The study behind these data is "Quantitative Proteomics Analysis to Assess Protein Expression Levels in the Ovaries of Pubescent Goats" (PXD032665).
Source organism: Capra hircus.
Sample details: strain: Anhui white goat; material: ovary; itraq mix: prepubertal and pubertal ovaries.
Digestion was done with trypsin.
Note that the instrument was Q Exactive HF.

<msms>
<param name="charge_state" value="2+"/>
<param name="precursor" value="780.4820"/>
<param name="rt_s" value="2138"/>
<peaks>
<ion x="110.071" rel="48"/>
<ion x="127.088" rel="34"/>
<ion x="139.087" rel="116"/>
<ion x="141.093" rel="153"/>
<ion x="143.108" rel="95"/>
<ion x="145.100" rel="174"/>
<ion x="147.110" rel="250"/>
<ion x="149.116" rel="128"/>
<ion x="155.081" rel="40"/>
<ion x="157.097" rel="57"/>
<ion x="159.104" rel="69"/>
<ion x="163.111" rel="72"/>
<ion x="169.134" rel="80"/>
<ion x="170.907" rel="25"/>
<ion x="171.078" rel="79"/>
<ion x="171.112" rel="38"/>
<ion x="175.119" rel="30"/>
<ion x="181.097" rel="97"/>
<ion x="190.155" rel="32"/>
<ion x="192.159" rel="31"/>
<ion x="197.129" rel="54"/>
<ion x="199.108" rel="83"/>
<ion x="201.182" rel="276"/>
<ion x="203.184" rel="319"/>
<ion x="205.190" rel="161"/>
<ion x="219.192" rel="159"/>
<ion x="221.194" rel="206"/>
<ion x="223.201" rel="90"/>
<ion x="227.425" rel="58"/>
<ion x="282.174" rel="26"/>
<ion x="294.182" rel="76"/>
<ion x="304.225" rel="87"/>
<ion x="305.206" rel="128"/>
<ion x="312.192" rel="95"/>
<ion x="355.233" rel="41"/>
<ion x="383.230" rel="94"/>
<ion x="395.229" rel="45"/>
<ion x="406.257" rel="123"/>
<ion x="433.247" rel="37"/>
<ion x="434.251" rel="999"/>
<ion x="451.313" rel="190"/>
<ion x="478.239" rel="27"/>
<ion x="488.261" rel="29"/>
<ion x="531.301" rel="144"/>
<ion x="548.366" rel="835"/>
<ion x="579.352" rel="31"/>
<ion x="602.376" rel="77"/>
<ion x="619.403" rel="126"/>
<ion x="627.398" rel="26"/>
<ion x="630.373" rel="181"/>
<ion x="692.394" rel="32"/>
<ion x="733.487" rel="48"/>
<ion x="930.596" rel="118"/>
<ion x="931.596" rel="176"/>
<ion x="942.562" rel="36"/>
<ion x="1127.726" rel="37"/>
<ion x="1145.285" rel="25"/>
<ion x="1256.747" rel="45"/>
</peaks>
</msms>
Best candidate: [iTRAQ8plex]-EPVPTLAPK[iTRAQ8plex] (0.98)
Modified residues: an iTRAQ 8-plex tag on the N-terminus and an iTRAQ 8-plex tag on K9; Intensity explained: 41%; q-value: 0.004; Precursor neutral mass: 1558.949 Da; Order not fixed by the main ion series: P4-L6
Fragment ions:
m/z 434.251: b1+
m/z 548.366: y2+
m/z 451.313: y1+
m/z 630.373: b3+
m/z 531.301: b2+
m/z 619.403: y3+
m/z 406.257: a1+
m/z 930.596: y6+
m/z 312.192: PTL internal
m/z 602.376: a3+